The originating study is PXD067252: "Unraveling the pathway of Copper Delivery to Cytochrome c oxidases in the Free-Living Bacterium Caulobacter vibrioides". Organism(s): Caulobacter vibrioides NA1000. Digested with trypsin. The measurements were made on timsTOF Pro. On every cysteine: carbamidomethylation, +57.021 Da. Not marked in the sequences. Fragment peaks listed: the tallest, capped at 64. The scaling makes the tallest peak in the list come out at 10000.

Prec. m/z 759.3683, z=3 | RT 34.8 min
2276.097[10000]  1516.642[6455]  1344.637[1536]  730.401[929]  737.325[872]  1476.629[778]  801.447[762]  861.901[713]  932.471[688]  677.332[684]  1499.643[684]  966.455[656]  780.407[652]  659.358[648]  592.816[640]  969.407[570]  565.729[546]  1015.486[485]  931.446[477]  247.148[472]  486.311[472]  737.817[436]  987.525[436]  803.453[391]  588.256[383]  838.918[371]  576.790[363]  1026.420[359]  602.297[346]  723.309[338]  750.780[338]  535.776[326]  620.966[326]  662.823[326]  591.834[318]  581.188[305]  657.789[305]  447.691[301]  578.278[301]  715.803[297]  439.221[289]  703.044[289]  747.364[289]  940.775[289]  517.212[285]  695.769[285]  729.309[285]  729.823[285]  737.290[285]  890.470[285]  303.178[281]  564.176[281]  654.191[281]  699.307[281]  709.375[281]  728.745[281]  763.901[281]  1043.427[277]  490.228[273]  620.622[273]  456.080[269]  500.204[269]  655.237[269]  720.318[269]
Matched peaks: 247.148 -> b2, 490.228 -> b9(2+), 659.358 -> y6, 730.401 -> y7, 801.447 -> y8, 861.901 -> y16(2+), 932.471 -> y9, 1015.486 -> y19(2+), 1344.637 -> b12, 2276.097 -> precursor
Top hit: VFVAHACGHDIHMAAWVGAAR, 90%
Elemental formula: C101H150N32O25S2; Theoretical neutral mass: 2275.0891 Da; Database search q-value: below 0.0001; From protein: N-acyl-L-amino acid amidohydrolase (CCNA_02900, A0A0H3CBR1); Residues: 131-151; Observed mass: 2275.083 Da; Residues the ladder does not order: V1-F2, V3-H5, A6-H9, D10-H12, W16-R21